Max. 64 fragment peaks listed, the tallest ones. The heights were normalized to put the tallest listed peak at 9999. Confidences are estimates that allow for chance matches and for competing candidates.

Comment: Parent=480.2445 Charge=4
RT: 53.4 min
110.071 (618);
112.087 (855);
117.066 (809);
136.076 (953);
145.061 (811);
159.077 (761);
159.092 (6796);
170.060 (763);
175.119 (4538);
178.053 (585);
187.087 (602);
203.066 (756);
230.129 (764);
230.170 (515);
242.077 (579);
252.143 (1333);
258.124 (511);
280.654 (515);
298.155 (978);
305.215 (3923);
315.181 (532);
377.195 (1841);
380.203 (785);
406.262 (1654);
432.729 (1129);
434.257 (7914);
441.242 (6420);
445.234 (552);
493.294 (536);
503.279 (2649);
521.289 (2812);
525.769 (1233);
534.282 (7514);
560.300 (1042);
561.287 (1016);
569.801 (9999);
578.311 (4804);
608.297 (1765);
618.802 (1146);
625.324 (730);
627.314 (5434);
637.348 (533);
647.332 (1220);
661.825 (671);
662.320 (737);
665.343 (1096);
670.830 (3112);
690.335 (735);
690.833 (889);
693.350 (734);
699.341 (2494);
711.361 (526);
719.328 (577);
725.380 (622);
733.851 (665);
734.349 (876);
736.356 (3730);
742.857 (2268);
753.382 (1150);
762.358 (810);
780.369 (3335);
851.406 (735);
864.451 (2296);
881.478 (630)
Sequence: ESGSDAWK[TMTpro]QYMRR
Certainty: possible, 60%
Next best: -
Precursor neutral mass: 1916.949 Da
Annotated peaks:
110.071 (618) n/a;
112.087 (855) Imm-R-NH3;
117.066 (809) n/a;
136.076 (953) Imm-Y;
145.061 (811) n/a;
159.077 (761) n/a;
159.092 (6796) Imm-W;
170.060 (763) n/a;
175.119 (4538) y1;
178.053 (585) n/a;
187.087 (602) n/a;
203.066 (756) n/a;
230.129 (764) n/a;
230.170 (515) n/a;
242.077 (579) n/a;
252.143 (1333) n/a;
258.124 (511) n/a;
280.654 (515) n/a;
298.155 (978) n/a;
305.215 (3923) cleaved tag;
315.181 (532) n/a;
377.195 (1841) y5++;
380.203 (785) n/a;
406.262 (1654) n/a;
432.729 (1129) n/a;
434.257 (7914) n/a;
441.242 (6420) n/a;
445.234 (552) y3-NH3;
493.294 (536) n/a;
503.279 (2649) n/a;
521.289 (2812) n/a;
525.769 (1233) n/a;
534.282 (7514) n/a;
560.300 (1042) n/a;
561.287 (1016) n/a;
569.801 (9999) n/a;
578.311 (4804) n/a;
608.297 (1765) y4-NH3;
618.802 (1146) n/a;
625.324 (730) y4;
627.314 (5434) n/a;
637.348 (533) n/a;
647.332 (1220) n/a;
661.825 (671) n/a;
662.320 (737) n/a;
665.343 (1096) n/a;
670.830 (3112) n/a;
690.335 (735) n/a;
690.833 (889) n/a;
693.350 (734) n/a;
699.341 (2494) n/a;
711.361 (526) n/a;
719.328 (577) n/a;
725.380 (622) n/a;
733.851 (665) n/a;
734.349 (876) n/a;
736.356 (3730) y5-NH3;
742.857 (2268) n/a;
753.382 (1150) y5;
762.358 (810) n/a;
780.369 (3335) n/a;
851.406 (735) n/a;
864.451 (2296) n/a;
881.478 (630) n/a

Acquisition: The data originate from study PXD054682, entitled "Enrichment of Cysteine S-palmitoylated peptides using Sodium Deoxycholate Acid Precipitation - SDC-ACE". The study covers Acyrthosiphon pisum and Mus musculus. Recorded for this sample: material: tissue membrane protein fraction (pooled TMT mix of six tissues); tmt channels: kidney, heart, brain, liver, brown adipose tissue, white adipose tissue (2 replicates each), tissue mixture; extract: SDC-ACE enriched de-palmitoylated peptides; method: TMTpro labelling, high pH RP fractionation, Orbitrap Exploris 480, HCD; fraction: high pH fraction 04. Digestion: trypsin. Spectra were acquired by HCD fragmentation.